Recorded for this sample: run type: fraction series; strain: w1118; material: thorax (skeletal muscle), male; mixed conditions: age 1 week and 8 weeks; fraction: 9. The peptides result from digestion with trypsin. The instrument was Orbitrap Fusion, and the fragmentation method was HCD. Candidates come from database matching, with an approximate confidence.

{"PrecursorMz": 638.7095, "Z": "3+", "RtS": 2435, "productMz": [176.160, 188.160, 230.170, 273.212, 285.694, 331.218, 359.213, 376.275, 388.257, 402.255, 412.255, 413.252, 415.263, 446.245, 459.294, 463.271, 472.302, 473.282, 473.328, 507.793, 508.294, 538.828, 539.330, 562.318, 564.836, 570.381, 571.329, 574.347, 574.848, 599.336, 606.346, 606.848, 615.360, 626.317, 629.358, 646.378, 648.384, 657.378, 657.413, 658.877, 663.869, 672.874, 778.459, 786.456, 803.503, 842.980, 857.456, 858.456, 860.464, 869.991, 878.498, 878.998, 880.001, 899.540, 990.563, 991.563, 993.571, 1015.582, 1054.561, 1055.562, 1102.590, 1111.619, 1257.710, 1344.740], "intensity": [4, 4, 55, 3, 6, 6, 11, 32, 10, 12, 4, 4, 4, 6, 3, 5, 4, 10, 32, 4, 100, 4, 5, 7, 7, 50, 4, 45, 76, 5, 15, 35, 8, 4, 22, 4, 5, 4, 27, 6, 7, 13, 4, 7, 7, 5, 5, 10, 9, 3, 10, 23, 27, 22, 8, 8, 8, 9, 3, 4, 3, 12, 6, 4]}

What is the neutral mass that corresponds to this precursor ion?
In daltons, 1913.107, from (m/z − 1.00728) × 3.

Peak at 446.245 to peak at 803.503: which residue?
Measured gap 357.258 versus residue mass 357.258: a match to lysine (K) with a TMT 6/10/11-plex tag.

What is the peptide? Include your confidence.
{"[TMT6plex]-ESK[TMT6plex]PDIESPPK[TMT6plex]": "confident"}

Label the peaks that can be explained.
* 508.294 = b5++
* 230.170 = cleaved tag
* 570.381 = y3
* 473.328 = y2
* 376.275 = y1
* 657.413 = y4
* 629.358 = b7++
* 899.540 = y6
* 672.874 = b8++
* 1111.619 = y8
* 402.255 = b3++
* 359.213 = b1
* 1015.582 = b5
* 803.503 = b3
* 786.456 = y5
* 564.836 = b6++
* 663.869 = b8-H2O++
* 1257.710 = b7
* 331.218 = a1
* 285.694 = y3++
* 446.245 = b2
* 778.459 = y10++
* 1344.740 = b8
* 657.378 = SK[TMT6plex]PD internal

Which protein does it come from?
Relative of woc, isoform C (row, A0A0B4KER0), residues 180 to 190.

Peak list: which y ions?
y1, y2, y3, y4, y5, y6, y8 and y10.

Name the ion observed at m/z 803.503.
m/z: 803.503 | Ion: b3 | Description: the first 3 residues (ESK), charge 1+